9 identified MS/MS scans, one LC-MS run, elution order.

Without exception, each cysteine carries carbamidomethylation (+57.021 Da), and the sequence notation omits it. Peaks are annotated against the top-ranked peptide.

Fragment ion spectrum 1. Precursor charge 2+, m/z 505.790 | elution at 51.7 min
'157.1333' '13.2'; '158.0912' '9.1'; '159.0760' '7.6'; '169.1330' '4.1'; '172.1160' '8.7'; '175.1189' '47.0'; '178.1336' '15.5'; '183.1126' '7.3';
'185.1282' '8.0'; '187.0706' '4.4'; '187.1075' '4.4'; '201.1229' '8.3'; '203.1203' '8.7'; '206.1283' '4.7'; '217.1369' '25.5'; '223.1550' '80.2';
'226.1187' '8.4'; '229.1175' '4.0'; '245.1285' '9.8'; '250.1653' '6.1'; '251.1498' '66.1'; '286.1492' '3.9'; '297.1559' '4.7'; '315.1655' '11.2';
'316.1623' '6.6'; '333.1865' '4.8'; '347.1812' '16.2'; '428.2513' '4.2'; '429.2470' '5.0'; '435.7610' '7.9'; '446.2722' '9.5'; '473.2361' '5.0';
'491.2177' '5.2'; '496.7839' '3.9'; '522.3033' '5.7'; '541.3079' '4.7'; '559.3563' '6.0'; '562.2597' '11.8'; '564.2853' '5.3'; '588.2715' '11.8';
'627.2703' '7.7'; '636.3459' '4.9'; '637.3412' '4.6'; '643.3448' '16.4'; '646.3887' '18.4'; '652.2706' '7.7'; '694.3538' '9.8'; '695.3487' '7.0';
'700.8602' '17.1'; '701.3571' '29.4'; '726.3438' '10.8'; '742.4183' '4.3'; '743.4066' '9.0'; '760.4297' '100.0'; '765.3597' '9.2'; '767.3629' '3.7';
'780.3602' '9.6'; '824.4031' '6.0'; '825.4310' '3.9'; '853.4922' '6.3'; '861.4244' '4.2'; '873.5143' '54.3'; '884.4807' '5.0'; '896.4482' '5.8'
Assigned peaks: y1 +R = 175.12; y3 +AS = 333.19; y4 +L = 446.27; y5 +I = 559.36; y6 +S = 646.39; y7 +N = 760.43; y8 +L = 873.51; b2 +HL = 251.15; y1-NH3 = 158.09; y3-NH3 = 316.16; y4-NH3 = 429.25; y7-H2O = 742.42; y7-NH3 = 743.41; y8-H2O²⁺ = 428.25; b3-H2O = 347.18; a2 = 223.16; p-H2O²⁺ = 496.78; internal LA-CO = 157.13; internal AS = 159.08; internal SI-H2O = 183.11; internal LA = 185.13; internal SI = 201.12; internal LNS-H2O = 297.16; internal LNS = 315.17
Suggested sequence: HLNSILASR, probability 99%
Modified residues: none
Molecular formula: C43H75N15O13
Share of listed intensity explained: 60%
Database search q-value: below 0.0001

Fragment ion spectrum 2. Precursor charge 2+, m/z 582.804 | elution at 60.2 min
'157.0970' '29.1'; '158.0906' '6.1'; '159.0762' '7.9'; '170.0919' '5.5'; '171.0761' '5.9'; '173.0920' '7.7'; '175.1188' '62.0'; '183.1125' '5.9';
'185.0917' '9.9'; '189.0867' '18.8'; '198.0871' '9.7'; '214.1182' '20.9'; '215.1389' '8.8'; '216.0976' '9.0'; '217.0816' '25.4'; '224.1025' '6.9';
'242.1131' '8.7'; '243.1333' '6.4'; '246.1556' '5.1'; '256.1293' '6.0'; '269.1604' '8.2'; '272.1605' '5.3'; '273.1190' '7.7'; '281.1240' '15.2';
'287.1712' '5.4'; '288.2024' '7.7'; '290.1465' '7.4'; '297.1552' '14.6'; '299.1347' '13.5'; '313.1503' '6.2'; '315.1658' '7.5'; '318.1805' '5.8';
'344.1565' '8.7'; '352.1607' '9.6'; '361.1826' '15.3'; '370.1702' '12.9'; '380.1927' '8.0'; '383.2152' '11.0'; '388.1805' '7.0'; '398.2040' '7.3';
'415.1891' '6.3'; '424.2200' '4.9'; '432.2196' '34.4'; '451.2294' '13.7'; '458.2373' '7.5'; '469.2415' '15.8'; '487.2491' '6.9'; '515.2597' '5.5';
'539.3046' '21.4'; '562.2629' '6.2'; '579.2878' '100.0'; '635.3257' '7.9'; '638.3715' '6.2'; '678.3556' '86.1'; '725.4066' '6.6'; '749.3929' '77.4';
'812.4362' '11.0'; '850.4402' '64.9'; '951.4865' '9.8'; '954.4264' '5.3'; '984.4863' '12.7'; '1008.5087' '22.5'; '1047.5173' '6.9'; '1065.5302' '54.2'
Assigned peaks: y1 +R = 175.12; y2 +D = 290.15; y3 +A = 361.18; y4 +A = 432.22; y5 +F = 579.29; y6 +V = 678.36; y7 +A = 749.39; y8 +T = 850.44; y9 +T = 951.49; y10 +G = 1008.51; y11 +G = 1065.53; b2 +VG = 157.10; b3 +G = 214.12; b4 +T = 315.17; b6 +TA = 487.25; y1-NH3 = 158.09; y2-NH3 = 273.12; y3-NH3 = 344.16; y4-NH3 = 415.19; y5-NH3 = 562.26; y11-H2O = 1047.52; b4-H2O = 297.16; b5-H2O = 398.20; b6-H2O = 469.24; a4 = 287.17; internal GT = 159.08; internal TA = 173.09; internal GGT-H2O = 198.09; internal GGT = 216.10; internal TAV = 272.16; internal AVF = 318.18
Suggested sequence: VGGTTAVFAADR, probability 99%
Modified residues: none
Molecular formula: C50H81N15O17
Share of listed intensity explained: 70%
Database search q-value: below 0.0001
Likely co-fragmented peptide: SELEGDMGDSSVGVHAR, charge 3, m/z 582.60; its peaks: b2 = 217.08; y2 = 246.16; y3 = 383.22; y5 = 539.30; y6 = 638.37; y7 = 725.41; y8 = 812.44; y10 = 984.49

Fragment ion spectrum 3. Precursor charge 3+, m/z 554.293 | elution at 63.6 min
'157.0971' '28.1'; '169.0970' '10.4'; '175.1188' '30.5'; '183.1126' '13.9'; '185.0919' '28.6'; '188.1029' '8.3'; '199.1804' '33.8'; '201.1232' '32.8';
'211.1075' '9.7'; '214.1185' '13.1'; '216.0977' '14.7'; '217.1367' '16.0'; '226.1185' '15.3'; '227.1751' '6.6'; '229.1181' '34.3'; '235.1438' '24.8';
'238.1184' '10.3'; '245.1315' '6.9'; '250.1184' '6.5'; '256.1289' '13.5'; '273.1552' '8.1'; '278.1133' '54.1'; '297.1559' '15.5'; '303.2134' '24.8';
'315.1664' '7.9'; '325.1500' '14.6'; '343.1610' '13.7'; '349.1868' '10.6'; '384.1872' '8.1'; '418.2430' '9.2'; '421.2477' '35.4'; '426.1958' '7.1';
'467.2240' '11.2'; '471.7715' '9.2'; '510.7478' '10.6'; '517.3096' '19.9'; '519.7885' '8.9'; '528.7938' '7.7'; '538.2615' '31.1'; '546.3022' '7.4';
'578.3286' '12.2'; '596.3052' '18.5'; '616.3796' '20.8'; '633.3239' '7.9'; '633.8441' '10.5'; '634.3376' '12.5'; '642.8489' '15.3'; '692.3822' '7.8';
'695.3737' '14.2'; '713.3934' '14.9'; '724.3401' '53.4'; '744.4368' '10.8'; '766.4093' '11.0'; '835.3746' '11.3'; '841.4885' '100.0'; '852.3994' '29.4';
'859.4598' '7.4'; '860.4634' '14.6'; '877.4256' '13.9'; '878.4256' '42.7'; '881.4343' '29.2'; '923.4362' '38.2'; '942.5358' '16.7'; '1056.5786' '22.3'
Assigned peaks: y2 +RK = 303.21; y3 +D = 418.24; y4 +V = 517.31; y5 +V = 616.38; y6 +Q = 744.44; y7 +P = 841.49; y7²⁺ = 421.25; y8 +T = 942.54; y8²⁺ = 471.77; y9 +N = 1056.58; y9²⁺ = 528.79; y10²⁺ +V = 578.33; y11²⁺ +E = 642.85; y12²⁺ +V = 692.38; b3 +GGY = 278.11; y9-H2O²⁺ = 519.79; y11-H2O²⁺ = 633.84; y11-NH3²⁺ = 634.34; a3 = 250.12; internal VNT-H2O = 297.16; internal VNT = 315.17; internal EVN-H2O = 325.15; internal EVN = 343.16
Suggested sequence: GGYVEVNTPQVVDRK, probability 99%
Modified residues: none
Molecular formula: C72H117N21O24
Share of listed intensity explained: 38%
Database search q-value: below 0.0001

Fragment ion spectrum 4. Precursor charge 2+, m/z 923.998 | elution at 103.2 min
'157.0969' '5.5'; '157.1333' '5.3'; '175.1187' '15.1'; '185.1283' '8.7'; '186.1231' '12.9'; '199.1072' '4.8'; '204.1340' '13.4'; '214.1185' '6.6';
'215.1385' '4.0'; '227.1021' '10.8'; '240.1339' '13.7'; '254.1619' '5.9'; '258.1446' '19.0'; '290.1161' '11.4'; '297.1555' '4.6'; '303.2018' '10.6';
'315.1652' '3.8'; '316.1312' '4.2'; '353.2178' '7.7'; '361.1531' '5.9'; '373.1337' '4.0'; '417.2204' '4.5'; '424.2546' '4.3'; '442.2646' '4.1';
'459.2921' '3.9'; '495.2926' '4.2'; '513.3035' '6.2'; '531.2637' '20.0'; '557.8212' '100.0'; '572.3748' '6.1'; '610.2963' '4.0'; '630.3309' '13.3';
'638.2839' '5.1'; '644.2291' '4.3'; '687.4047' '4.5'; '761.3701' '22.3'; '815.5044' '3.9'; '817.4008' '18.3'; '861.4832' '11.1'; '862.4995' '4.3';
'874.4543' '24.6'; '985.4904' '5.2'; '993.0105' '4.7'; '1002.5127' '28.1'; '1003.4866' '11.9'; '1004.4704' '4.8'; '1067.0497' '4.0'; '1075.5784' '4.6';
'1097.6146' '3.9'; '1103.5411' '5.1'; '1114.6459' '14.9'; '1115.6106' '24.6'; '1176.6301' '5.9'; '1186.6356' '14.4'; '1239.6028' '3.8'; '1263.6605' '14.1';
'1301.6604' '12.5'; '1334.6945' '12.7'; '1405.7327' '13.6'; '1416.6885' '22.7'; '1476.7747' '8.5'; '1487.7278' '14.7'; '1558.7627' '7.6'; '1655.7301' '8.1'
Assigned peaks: y2 +GK = 204.13; y3 +V = 303.20; y5 +GV = 459.29; y6 +L = 572.37; y7 +D = 687.40; y8 +K = 815.50; y10 +ME = 1075.58; y11 +T = 1176.63; y12 +S = 1263.66; y13 +A = 1334.69; y14 +A = 1405.73; y15 +A = 1476.77; b2 +GV = 157.10; b3 +T = 258.14; b5 +LA = 442.26; b6 +A = 513.30; y2-H2O = 186.12; b3-H2O = 240.13; b4-H2O = 353.22; b5-H2O = 424.25; b6-H2O = 495.29; internal AAA = 214.12
Suggested sequence: GVTLAAASTMEKDLGVVGK, probability 99%
Modified residues: none
Molecular formula: C79H139N21O27S
Share of listed intensity explained: 27%
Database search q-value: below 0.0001
Likely co-fragmented peptide: TGMAADDALQLMVNQNR, charge 2, m/z 924.44; its peaks: y1 = 175.12; b3 = 290.12; b4 = 361.15; y3 = 417.22; y4 = 531.26; y5 = 630.33; y6 = 761.37; y7 = 874.45; y8 = 1002.51; y10 = 1186.64; y11 = 1301.66; y12 = 1416.69; y13 = 1487.73; y14 = 1558.76

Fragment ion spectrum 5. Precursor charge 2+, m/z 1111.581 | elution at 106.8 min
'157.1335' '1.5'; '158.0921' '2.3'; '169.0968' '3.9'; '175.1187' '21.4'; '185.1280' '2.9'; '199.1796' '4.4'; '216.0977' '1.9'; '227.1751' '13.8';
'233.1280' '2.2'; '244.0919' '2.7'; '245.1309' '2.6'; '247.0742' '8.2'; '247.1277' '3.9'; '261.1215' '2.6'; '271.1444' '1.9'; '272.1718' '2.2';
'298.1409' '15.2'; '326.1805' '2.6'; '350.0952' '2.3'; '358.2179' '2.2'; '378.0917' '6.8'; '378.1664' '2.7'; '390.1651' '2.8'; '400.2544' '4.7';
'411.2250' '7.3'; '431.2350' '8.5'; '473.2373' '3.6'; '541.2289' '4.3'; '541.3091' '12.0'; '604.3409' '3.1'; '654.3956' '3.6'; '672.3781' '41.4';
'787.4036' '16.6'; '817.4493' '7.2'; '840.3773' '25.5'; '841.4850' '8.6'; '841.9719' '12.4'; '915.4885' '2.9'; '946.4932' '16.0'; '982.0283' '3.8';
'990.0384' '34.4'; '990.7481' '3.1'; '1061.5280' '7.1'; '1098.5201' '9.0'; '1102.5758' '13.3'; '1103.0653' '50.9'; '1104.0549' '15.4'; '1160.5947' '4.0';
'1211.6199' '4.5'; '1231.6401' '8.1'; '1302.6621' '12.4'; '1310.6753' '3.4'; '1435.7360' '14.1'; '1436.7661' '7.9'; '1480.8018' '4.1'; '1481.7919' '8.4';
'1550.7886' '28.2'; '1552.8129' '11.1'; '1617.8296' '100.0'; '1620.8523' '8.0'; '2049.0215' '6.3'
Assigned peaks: y1 +R = 175.12; y4 +GAQ = 431.24; y6 +LQ = 672.38; y7 +D = 787.40; y19²⁺ = 990.04; b2 +NE = 244.09; b5 +PAE = 541.23; b14 = 1435.74; b15 +D = 1550.79; y1-NH3 = 158.09; y10-NH3 = 1098.52; y11-NH3 = 1211.62; y12-NH3 = 1310.68; y14-NH3 = 1480.80; a2 = 216.10; p-H2O²⁺ = 1102.58; p-NH3²⁺ = 1103.07; internal IA-CO = 157.13; internal PA = 169.10; internal IA = 185.13; internal EPA = 298.14; internal PAEI = 411.23
Suggested sequence: NEPAEIAGLVLGRDDLQGAQR, probability 90%
Modified residues: none
Molecular formula: C93H156N30O33
Share of listed intensity explained: 45%
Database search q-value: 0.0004

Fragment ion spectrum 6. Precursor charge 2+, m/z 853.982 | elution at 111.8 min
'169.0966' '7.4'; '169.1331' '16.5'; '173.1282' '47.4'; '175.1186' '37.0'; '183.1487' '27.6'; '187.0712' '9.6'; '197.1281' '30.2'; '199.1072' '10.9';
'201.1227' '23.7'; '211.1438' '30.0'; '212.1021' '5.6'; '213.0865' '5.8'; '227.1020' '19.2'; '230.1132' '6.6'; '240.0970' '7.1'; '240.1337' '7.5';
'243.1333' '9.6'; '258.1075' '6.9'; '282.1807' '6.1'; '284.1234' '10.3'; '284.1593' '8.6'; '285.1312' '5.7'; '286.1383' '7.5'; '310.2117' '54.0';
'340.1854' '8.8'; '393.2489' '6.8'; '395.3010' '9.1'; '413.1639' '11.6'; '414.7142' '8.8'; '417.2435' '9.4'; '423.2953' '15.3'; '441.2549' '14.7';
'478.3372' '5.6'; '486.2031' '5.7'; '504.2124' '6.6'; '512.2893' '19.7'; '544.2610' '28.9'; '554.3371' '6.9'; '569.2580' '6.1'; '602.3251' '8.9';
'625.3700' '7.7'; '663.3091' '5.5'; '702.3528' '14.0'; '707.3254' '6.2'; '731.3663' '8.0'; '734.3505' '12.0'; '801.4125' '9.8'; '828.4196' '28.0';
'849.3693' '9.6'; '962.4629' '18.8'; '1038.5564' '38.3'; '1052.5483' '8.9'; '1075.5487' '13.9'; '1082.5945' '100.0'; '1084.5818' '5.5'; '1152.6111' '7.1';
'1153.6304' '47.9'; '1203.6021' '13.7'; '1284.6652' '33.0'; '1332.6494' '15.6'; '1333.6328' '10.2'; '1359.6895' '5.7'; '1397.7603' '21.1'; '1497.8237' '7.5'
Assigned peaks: y1 +R = 175.12; y7 = 702.35; y8 +V = 801.41; y11 +PAL = 1082.59; y12 +A = 1153.63; y13 +M = 1284.67; y14 +L = 1397.76; b2 +LP = 211.14; b3 +V = 310.21; b4 +L = 423.30; b5 +M = 554.34; b6 +A = 625.37; a2 = 183.15; a4 = 395.30; internal APA = 240.13; internal PAL = 282.18; internal PVLM = 441.25; internal PVLMA = 512.29
Suggested sequence: LPVLMAPALVGAGQVDR, probability 99%
Modified residues: none
Molecular formula: C76H131N21O21S
Share of listed intensity explained: 45%
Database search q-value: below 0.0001
Likely co-fragmented peptide: TVTVAGENRPLGTPFHVLATQNPIEQEGTYPLPEAQLDR, charge 5, m/z 852.64; its peaks: b2 = 201.12; y5 = 602.33; y6 = 731.37; y7 = 828.42; y9 = 1038.56; y12 = 1359.69

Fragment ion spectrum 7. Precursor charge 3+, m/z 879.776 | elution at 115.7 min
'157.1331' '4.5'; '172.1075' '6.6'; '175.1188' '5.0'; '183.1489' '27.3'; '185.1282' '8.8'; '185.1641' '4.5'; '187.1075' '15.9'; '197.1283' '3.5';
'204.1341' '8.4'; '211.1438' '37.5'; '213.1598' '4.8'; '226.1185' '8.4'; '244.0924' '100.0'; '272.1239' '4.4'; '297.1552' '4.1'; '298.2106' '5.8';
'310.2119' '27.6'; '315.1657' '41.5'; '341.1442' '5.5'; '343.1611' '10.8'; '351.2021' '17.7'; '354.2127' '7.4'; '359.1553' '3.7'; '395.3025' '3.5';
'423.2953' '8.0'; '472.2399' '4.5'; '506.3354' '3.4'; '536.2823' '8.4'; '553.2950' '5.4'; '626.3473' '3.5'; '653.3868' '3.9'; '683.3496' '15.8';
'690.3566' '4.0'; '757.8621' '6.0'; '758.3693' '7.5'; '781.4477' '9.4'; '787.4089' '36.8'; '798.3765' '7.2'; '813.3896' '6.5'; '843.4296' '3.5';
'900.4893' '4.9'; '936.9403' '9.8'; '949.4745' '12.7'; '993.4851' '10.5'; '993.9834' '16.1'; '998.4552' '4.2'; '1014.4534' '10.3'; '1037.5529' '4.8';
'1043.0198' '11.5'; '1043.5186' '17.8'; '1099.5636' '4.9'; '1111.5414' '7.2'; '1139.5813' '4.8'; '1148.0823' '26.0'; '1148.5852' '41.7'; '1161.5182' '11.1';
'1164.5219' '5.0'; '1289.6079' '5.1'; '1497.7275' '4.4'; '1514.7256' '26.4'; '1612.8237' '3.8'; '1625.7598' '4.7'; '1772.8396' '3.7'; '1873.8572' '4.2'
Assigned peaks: y2 +GK = 204.13; y3 +F = 351.20; y5 +GQ = 536.28; y6 +F = 683.35; y7 +D = 798.38; y9 +SE = 1014.45; y10 +F = 1161.52; y11 +K = 1289.61; y13 +PQ = 1514.73; y13²⁺ = 757.86; y16²⁺ +TEQ = 936.94; y17²⁺ +L = 993.49; y18²⁺ +V = 1043.02; y19²⁺ +L = 1099.56; y20²⁺ +P = 1148.08; b3 +AGD = 244.09; b4 +V = 343.16; b6 +PL = 553.30; y2-NH3 = 187.11; y14-NH3 = 1625.76; y14-NH3²⁺ = 813.39; y20-NH3²⁺ = 1139.58; a4 = 315.17; internal PL-CO = 183.15; internal LV-CO = 185.16; internal VP = 197.13; internal PL = 211.14; internal LV = 213.16; internal QP = 226.12; internal GDV = 272.12; internal VPL = 310.21; internal TEQ-H2O = 341.14; internal PQK = 354.21; internal TEQ = 359.16; internal PLVL = 423.30; internal LTEQ = 472.24; internal PLVLTE = 653.39; y13²⁺+i = 758.37; y17²⁺+i = 993.98; y18²⁺+i = 1043.52; y20²⁺+i = 1148.59
Suggested sequence: AGDVPLVLTEQPQKFSEDFGQFGK, probability 99%
Modified residues: none
Molecular formula: C120H181N29O38
Share of listed intensity explained: 80%
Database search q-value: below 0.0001

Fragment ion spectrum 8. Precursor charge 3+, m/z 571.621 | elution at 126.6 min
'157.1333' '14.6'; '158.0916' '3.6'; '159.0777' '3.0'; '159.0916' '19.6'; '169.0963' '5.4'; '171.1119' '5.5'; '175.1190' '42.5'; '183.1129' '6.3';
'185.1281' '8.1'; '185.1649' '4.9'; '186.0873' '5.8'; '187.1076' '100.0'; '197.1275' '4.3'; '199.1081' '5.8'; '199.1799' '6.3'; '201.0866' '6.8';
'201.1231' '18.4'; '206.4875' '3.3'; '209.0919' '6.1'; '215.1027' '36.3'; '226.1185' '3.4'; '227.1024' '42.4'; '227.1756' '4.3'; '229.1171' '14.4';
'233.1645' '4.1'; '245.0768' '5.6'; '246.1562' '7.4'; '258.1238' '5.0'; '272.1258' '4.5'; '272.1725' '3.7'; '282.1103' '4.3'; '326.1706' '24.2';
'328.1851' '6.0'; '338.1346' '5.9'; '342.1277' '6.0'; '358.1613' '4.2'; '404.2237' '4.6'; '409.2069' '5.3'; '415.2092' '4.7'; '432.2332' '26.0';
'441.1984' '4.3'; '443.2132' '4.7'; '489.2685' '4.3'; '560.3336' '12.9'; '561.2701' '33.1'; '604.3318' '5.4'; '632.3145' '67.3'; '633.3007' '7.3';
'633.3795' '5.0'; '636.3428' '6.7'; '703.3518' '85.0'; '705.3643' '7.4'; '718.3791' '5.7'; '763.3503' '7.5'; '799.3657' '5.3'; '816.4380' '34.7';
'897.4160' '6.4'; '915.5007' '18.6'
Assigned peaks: y1 +R = 175.12; y2 +A = 246.16; y3 +W = 432.23; y4 +E = 561.27; y5 +A = 632.31; y6 +A = 703.35; y7 +L = 816.44; y8 +V = 915.50; b2 +DV = 215.10; b3 +L = 328.19; b4 +D = 443.21; b8 = 897.42; y1-NH3 = 158.09; y3-NH3 = 415.21; a2 = 187.11; internal LA-CO = 157.13; internal LA = 185.13; internal EP-CO = 199.11; internal AE = 201.09; internal LD-CO = 201.12; internal EP-H2O = 209.09; internal EP = 227.10; internal LD = 229.12; internal DE = 245.08; internal WA = 258.12; internal AAE = 272.13; internal PEV = 326.17; internal DEP = 342.13; internal LDE = 358.16; imm. W = 159.09
Suggested sequence: DVLDEPEVLAAEWAR, probability 99%
Modified residues: none
Molecular formula: C76H117N19O26
Share of listed intensity explained: 81%
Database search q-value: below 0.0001

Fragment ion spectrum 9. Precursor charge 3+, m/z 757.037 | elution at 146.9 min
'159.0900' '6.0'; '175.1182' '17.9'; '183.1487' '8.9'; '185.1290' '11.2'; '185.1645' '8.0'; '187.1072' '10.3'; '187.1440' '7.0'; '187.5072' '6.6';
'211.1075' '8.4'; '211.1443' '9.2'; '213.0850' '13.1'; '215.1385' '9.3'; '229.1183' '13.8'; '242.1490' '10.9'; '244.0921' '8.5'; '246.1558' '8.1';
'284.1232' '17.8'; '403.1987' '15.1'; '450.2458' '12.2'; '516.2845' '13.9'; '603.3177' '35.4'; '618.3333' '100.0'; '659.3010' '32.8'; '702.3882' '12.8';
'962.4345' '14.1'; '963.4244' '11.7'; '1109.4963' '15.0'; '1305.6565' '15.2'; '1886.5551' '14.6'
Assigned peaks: y1 +R = 175.12; y2 +A = 246.16; y4 +GF = 450.25; y6 +PA = 618.33; y9 +NDD = 962.43; y10 +F = 1109.50; b2 +ID = 229.12; b6 = 659.30; b2-H2O = 211.11; internal DP = 213.09; internal LQ = 242.15; internal PDA = 284.12
Suggested sequence: IDPDAFLLQFFNDDPAGFAR, probability 90%
Modified residues: none
Molecular formula: C106H149N25O31
Share of listed intensity explained: 56%
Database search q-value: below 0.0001

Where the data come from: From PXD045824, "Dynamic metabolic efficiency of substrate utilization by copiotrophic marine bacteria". The study's record names Alteromonas macleodii and Ruegeria pomeroyi DSS-3. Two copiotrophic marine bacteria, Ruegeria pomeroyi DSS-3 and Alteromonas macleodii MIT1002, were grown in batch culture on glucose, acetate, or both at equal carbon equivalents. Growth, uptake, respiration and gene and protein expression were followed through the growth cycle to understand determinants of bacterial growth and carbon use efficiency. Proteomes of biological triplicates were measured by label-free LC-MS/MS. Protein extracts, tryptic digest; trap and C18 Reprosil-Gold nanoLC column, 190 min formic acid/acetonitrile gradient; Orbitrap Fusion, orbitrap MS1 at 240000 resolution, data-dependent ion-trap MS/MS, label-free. Recorded for this sample: strain: DSS-3; material: cells; medium: acetate. Proteins were cut into peptides with trypsin. Which instrument? Orbitrap Fusion.